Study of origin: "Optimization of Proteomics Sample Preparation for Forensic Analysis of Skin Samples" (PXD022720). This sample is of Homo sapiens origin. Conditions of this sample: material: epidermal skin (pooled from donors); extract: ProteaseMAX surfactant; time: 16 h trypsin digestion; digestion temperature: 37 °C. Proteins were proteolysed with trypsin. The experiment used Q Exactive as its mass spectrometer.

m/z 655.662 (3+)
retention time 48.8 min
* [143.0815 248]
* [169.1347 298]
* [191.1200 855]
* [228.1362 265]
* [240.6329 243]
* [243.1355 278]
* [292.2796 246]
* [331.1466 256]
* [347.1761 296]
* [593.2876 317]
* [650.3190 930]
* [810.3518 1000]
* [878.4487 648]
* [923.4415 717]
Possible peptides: {"AFQPVGTGGVQLC(+57.02)GGGSTGSK": "90%"}
Modifications: carbamidomethylation on C13
Chemical formula: C82H133N25O29S
Intensity explained: 65%
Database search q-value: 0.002
Protein match: Corneodesmosin (CDSN, Q15517)
Protein positions: 368-388
Species: Homo sapiens
Measured neutral mass: 1963.964 Da
Identified fragments:
* [143.0815 248] unassigned
* [169.1347 298] unassigned
* [191.1200 855] a(2)+
* [228.1362 265] int VQ
* [240.6329 243] unassigned
* [243.1355 278] unassigned
* [292.2796 246] unassigned
* [331.1466 256] int LC(+57.02)G
* [347.1761 296] b(3)+
* [593.2876 317] unassigned
* [650.3190 930] y(8)+
* [810.3518 1000] y(9)+
* [878.4487 648] unassigned
* [923.4415 717] y(10)+